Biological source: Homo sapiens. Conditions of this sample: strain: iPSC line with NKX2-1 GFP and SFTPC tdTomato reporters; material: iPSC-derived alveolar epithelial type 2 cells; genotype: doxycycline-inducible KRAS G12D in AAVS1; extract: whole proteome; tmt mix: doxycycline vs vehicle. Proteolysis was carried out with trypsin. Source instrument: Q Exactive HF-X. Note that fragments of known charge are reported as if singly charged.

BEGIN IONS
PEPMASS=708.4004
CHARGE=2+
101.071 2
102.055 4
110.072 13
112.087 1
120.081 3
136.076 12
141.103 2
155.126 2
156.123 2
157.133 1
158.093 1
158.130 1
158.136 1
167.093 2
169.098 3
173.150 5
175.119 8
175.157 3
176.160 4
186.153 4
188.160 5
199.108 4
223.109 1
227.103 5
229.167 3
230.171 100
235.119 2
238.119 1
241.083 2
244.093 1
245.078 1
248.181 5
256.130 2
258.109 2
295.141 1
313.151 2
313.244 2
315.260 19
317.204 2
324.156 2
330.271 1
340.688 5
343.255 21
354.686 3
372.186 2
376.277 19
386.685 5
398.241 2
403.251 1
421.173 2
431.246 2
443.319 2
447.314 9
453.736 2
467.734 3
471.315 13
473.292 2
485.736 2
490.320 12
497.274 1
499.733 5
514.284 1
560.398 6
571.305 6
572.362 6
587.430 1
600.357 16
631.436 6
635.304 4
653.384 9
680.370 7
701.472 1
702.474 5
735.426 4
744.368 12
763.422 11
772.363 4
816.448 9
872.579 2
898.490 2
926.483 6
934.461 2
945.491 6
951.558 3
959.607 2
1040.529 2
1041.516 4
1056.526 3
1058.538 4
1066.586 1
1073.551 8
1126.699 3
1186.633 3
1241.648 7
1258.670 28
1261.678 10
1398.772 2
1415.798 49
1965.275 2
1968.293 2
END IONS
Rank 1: (+229.16)-IQEYYNK(+229.16)
Match probability: 99%
Modified residues: a TMT 6/10/11-plex tag on the N-terminus and a TMT 6/10/11-plex tag on K7; Elemental formula: C60[13C]8H104N12[15N]2O18; Calculated mass: 1414.7862 Da; Bond coverage: 6 of 6; Protein: FYVE and coiled-coil domain-containing protein 1 (FYCO1, Q9BQS8); Species: Homo sapiens
Assignments: 376.277: y1, 490.320: y2, 653.384: y3, 816.448: y4, 945.491: y5, 1073.551: y6, 343.255: b1, 471.315: b2, 600.357: b3, 763.422: b4, 926.483: b5, 1040.529: b6, 473.292: y2-NH3, 1056.526: y6-NH3, 315.260: a1, 443.319: a2, 572.362: a3, 735.426: a4, 898.490: a5, 1415.798: p, 421.173: internal QEY, 101.071: Q immonium, 102.055: E immonium, 136.076: Y immonium, 230.171: intact tag